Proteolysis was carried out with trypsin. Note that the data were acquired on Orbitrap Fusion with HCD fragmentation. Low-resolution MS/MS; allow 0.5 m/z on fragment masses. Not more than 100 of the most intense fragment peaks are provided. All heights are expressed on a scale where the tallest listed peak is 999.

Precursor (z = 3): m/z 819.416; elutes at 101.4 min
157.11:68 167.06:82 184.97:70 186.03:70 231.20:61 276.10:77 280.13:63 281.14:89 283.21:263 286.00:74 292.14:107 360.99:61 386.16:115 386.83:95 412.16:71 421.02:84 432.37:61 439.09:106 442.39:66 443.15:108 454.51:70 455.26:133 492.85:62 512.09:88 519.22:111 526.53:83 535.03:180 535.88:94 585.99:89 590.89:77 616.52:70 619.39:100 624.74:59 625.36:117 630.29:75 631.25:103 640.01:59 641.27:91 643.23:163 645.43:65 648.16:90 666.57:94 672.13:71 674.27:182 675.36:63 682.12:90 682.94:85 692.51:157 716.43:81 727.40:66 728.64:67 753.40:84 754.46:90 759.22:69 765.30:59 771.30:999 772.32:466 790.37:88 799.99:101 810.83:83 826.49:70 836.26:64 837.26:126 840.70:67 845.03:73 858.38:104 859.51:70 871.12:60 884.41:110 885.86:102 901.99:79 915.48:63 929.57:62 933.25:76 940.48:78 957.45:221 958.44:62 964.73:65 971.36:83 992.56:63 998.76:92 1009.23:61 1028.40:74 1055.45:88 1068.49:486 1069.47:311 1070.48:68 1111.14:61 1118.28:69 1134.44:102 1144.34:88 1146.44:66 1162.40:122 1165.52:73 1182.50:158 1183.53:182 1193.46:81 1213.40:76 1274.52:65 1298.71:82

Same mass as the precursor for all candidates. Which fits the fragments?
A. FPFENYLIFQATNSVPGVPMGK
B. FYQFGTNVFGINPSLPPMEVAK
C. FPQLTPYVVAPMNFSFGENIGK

Choice B (FYQFGTNVFGINPSLPPMEVAK). Matched b and y ions per candidate: 5 for A, 18 for B and 3 for C.

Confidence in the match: 99%
Peak annotations: 771.30 (y7); 1068.49 (y10); 772.32 (y7 M+1); 1069.47 (y10 M+1); 957.45 (b8); 674.27 (y6); 643.23 (b5); 1182.50 (y11); 386.16 (y7^2); 884.41 (y8); 439.09 (b3); 858.38 (b7); 799.99 (y15^2); 648.16 (y12^2); 753.40 (y7-H2O); 971.36 (y9); 1165.52 (y11-NH3); 859.51 (b7 M+1); 1274.52 (b11); 675.36 (y6 M+1); 958.44 (b8 M+1)